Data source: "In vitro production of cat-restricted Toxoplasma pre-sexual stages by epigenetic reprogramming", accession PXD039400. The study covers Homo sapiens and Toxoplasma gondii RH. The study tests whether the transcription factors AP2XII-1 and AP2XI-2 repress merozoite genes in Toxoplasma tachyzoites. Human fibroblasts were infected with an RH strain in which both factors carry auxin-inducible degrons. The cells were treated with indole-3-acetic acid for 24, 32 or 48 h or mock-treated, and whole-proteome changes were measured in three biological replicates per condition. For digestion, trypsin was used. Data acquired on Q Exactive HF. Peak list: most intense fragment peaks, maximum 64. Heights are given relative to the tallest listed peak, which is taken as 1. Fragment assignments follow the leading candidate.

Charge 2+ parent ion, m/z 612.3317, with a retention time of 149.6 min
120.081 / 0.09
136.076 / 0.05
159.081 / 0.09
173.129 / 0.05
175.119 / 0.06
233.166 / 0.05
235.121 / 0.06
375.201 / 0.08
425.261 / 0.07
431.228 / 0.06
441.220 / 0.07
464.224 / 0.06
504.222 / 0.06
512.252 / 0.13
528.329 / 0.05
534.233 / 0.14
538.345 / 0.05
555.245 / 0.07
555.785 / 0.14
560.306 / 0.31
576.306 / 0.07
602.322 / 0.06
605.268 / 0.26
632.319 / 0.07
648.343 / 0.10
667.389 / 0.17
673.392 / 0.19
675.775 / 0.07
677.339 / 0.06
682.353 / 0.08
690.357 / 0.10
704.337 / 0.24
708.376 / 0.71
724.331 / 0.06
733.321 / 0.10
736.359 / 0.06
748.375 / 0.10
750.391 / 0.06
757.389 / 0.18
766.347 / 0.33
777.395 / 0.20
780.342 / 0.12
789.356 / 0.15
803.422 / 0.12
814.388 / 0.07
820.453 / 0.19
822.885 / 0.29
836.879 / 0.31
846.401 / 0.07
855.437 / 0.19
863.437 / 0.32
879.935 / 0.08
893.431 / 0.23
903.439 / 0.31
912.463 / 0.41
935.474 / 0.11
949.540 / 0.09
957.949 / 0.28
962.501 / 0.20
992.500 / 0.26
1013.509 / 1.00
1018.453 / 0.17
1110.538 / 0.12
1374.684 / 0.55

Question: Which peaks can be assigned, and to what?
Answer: {"441.220": "y3 +YMK", "512.252": "y4 +A", "708.376": "y6 +PV", "855.437": "y7 +F", "912.463": "y8 +G", "1013.509": "y9 +T", "555.785": "y10++ +P", "431.228": "int. PVAY", "120.081": "imm. F", "136.076": "imm. Y"}

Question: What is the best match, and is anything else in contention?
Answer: LPTGFPVAYMK 99%